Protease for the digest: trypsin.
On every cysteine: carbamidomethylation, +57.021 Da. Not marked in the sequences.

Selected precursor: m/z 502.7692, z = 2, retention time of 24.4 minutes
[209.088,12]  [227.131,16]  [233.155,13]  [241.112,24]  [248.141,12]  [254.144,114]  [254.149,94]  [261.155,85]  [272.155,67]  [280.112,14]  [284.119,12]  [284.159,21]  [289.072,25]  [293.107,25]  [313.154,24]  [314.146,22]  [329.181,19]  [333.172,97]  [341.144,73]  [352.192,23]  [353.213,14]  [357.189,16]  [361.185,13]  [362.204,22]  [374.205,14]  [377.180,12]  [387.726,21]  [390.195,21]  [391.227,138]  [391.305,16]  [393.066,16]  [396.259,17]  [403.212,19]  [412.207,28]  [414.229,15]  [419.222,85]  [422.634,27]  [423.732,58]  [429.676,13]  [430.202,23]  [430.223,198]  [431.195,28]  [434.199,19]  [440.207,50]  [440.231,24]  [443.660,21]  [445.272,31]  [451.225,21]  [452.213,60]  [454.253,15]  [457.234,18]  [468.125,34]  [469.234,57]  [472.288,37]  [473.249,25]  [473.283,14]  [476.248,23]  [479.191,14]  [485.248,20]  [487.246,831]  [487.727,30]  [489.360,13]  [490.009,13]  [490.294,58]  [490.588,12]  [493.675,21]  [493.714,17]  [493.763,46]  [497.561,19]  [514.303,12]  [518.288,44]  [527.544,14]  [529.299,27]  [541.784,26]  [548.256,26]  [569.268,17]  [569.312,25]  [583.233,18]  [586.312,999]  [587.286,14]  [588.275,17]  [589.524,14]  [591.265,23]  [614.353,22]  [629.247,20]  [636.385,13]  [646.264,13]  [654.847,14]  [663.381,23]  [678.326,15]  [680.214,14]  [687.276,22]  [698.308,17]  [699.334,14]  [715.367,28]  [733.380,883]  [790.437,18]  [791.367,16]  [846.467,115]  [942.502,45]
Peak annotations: 333.172 = y3 +GEK, 430.223 = y4 +P, 487.246 = y5 +G, 586.312 = y6 +V, 733.380 = y7 +F, 846.467 = y8 +L, 423.732 = y8 2+, 272.155 = b3 +GTL, 419.222 = b4 +F, 518.288 = b5 +V, 412.207 = y4-H2O, 469.234 = y5-H2O, 715.367 = y7-H2O, 254.149 = b3-H2O, 391.227 = a4, 490.294 = a5, 493.763 = precursor-H2O 2+, 261.155 = internal-LF, 284.119 = internal-PGE, 362.204 = internal-TLF
Plausible peptides: {"GTLFVGPGEK": 0.99}
PTMs: none
Measured neutral mass: 1003.524 Da
Stretches of unproven order: G1-T2, G8-K10